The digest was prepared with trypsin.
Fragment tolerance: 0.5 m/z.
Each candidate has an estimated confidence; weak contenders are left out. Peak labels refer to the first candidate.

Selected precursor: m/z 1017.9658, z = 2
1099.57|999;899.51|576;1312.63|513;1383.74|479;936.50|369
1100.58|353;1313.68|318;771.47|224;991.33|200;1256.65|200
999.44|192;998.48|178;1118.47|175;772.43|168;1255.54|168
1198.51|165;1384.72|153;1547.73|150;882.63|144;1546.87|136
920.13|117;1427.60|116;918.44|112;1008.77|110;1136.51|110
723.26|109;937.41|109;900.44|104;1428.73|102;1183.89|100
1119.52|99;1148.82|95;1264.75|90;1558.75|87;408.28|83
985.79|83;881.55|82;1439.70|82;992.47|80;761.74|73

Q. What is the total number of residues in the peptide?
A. 18 amino acid residues.

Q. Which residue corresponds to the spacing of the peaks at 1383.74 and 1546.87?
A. The gap equals 163.13 and corresponds to tyrosine (Y), which has a residue mass of 163.06.

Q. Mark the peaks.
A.
- b6, 723.26
- y6, 771.47
- y7-18, 881.55
- y7, 899.51
- y7 13C, 900.44
- b9-18, 918.44
- b9, 936.50
- b9 13C, 937.41
- y8, 998.48
- prec-18^2, 1008.77
- y9, 1099.57
- y9 13C, 1100.58
- b11-18, 1118.47
- b11-18 13C, 1119.52
- b11, 1136.51
- y10, 1198.51
- y11, 1255.54
- b12, 1264.75
- y12, 1312.63
- y12 13C, 1313.68
- y13, 1383.74
- y13 13C, 1384.72
- b13, 1427.60
- b13 13C, 1428.73
- y14, 1546.87
- y14 13C, 1547.73
- b14, 1558.75

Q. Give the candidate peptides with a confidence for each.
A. LMDEYAGGVTVQYMTNDK
Confidence in the match: 0.99

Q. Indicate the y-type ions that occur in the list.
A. y6, y7, y8, y9, y10, y11, y12, y13 and y14.

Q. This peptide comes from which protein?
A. AprA (aprA, A8JZM3, Bathymodiolus thermophilus), residues 515 to 532; it is shared, with other genes numbering 1.

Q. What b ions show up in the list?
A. b6, b9, b11, b12, b13 and b14.